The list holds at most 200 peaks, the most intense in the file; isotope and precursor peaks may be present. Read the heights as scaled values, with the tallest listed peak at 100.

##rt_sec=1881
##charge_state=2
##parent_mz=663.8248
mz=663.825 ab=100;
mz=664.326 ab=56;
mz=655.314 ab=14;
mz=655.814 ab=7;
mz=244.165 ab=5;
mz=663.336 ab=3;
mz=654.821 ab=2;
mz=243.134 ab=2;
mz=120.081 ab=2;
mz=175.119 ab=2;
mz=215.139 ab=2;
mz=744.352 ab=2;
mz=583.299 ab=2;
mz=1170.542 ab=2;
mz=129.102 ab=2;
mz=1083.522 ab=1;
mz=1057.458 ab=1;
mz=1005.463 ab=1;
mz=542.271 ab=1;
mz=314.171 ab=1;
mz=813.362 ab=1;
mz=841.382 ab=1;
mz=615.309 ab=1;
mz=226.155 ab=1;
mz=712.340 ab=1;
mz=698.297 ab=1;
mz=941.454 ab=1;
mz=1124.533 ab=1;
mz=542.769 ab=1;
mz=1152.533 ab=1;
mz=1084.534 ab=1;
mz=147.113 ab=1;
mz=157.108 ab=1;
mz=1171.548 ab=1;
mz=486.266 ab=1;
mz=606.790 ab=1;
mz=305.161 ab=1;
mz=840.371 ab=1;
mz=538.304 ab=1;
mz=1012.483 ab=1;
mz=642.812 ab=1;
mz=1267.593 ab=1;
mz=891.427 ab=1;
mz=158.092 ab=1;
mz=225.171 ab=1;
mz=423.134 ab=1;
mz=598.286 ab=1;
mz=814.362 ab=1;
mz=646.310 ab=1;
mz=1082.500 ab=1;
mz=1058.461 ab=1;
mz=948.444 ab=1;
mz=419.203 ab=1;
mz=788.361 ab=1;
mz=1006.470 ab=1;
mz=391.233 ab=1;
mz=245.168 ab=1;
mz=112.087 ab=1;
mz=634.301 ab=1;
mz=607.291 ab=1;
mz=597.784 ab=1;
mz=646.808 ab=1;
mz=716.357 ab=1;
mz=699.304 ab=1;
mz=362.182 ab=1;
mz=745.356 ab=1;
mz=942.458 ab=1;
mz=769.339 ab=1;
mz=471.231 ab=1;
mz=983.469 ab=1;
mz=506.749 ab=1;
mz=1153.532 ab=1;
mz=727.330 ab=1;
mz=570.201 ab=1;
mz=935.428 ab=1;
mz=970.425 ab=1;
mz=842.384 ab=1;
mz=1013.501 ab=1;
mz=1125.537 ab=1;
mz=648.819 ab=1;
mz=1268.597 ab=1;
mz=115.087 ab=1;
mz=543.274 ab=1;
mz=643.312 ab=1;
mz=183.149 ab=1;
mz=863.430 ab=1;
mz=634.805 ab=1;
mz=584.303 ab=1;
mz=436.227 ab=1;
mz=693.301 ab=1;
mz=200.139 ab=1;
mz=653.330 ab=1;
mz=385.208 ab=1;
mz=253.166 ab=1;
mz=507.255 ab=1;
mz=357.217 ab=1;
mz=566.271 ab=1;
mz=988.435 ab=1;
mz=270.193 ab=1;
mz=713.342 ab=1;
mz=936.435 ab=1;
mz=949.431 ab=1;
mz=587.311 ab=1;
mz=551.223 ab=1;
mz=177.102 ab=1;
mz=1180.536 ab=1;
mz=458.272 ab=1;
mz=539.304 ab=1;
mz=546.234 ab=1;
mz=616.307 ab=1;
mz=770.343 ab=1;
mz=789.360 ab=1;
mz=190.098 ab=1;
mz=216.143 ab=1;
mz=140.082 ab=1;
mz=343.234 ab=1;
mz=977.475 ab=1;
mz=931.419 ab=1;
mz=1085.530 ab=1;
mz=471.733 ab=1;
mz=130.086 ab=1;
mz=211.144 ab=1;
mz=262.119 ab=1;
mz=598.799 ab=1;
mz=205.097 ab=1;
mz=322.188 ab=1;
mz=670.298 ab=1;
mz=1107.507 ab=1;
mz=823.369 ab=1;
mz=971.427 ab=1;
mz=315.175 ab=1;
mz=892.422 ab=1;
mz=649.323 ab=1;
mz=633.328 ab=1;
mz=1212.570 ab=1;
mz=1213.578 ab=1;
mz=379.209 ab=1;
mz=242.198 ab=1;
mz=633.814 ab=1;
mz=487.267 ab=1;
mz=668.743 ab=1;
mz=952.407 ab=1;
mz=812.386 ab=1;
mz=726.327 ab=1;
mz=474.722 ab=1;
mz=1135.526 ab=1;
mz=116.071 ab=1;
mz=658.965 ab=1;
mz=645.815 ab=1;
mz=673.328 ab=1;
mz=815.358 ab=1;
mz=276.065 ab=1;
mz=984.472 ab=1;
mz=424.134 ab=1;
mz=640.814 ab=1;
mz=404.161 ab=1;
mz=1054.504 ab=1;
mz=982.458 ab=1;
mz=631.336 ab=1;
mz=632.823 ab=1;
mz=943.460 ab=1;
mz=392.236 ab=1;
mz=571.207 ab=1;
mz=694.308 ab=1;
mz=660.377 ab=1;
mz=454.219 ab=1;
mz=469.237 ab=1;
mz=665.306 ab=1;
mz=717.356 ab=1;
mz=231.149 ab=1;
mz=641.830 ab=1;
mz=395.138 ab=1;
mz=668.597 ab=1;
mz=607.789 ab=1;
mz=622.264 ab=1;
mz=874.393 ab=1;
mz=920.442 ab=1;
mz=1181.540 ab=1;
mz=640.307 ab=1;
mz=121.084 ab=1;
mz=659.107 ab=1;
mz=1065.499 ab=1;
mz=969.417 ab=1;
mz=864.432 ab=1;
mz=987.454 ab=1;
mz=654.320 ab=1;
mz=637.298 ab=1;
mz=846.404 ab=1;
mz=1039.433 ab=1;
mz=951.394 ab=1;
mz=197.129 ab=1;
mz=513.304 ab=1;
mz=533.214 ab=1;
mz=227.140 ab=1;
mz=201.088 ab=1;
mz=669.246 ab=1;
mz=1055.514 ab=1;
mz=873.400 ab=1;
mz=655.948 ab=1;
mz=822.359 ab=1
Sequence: RLSEEEFGGFR, 99%
Monoisotopic mass: 1325.6364 Da | Explained intensity: 80% | Measured neutral mass: 1325.635 Da
Peak labels:
y(1)	175.12
y(2)	322.19
y(3)	379.21
y(4)	436.23
y(5)	583.30
y(6)	712.34
y(7)	841.38
y(8)	970.43
y(9)	1057.46
y(10)	1170.54
b(2)	270.19
b(4)	486.27
b(5)	615.31
b(6)	744.35
b(7)	891.43
b(8)	948.44
b(8) 2+	474.72
b(9)	1005.46
b(10)	1152.53
y(1)-H2O	157.11
y(1)-NH3	158.09
y(2)-NH3	305.16
y(3)-NH3	362.18
y(4)-NH3	419.20
y(5)-NH3	566.27
y(7)-H2O	823.37
y(8)-H2O	952.41
b(2)-NH3	253.17
b(4)-NH3	469.24
b(5)-NH3	598.29
b(6)-NH3	727.33
b(7)-NH3	874.39
b(8)-NH3	931.42
b(9)-H2O	987.45
b(9)-NH3	988.44
a(2)	242.20
a(4)	458.27
a(5)	587.31
a(6)	716.36
a(7)	863.43
a(8)	920.44
a(10)	1124.53
precursor-H2O 2+	654.82
precursor-NH3 2+	655.31
precursor 2+	663.83
FG-CO internal	177.10
FG internal	205.10
FGG internal	262.12
Imm-R-NH3	112.09
Imm-F	120.08
Imm-F 13C	121.08
b(4) 13C	487.27
y(5) 13C	584.30
b(5) 13C	616.31
precursor-NH3 2+ 13C	655.81
precursor 2+ 13C	664.33
y(6) 13C	713.34
a(6) 13C	717.36
b(6) 13C	745.36
y(7) 13C	842.38
a(7) 13C	864.43
b(7) 13C	892.42
y(8) 13C	971.43
b(9) 13C	1006.47
y(9) 13C	1058.46
a(10) 13C	1125.54
b(10) 13C	1153.53
y(10) 13C	1171.55
Likely interfering peptide: LEAAKC(+57.02)DFFPK, 2+, precursor 663.33. Ions: y(1) 147.11, b(2) 243.13, y(2) 244.17, b(3) 314.17, b(4) 385.21, y(3) 391.23, b(5) 513.30, y(4) 538.30, y(5) 653.33, b(6) 673.33, b(7) 788.36, y(6) 813.36, b(8) 935.43, y(7) 941.45, b(9) 1082.50, y(9) 1083.52, y(10) 1212.57

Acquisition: The sample: run type: standard. For these spectra the fragmentation method was HCD. Source: synthetic peptides.